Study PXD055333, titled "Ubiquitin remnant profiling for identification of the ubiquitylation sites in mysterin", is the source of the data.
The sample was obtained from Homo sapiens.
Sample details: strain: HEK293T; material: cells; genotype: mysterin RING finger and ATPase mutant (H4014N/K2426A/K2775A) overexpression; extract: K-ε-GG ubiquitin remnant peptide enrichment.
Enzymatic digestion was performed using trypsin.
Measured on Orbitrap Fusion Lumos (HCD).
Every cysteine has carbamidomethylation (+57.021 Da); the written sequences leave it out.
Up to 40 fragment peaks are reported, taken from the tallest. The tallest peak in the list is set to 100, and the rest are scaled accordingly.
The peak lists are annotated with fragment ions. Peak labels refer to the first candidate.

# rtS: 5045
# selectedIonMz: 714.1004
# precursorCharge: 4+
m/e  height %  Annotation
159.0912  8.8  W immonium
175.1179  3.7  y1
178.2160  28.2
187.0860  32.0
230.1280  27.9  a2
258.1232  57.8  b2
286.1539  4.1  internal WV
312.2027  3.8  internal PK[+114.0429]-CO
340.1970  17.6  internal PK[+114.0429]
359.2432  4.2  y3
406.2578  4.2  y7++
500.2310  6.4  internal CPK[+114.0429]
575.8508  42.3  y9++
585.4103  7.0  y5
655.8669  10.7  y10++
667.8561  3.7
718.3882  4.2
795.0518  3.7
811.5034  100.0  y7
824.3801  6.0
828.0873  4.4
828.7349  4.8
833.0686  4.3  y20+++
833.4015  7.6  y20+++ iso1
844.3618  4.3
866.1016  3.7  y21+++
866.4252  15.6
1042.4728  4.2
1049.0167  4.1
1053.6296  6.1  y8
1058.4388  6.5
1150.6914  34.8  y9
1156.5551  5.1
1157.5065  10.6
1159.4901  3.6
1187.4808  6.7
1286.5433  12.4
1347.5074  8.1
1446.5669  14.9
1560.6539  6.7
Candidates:
1. AWVWNTHADFADECPK[+114.0429]PELLAIR (fairly high)
Modified residues: a diglycine remnant of ubiquitin on K16 | Chemical formula: C129H189N35O37S | Theoretical neutral mass: 2852.3704 Da | Precursor error: +0.7 ppm | Cleavages seen: 9 of 22 | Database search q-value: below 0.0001 | Source protein: Ran-specific GTPase-activating protein (RANBP1, P43487) | Protein's organism: Homo sapiens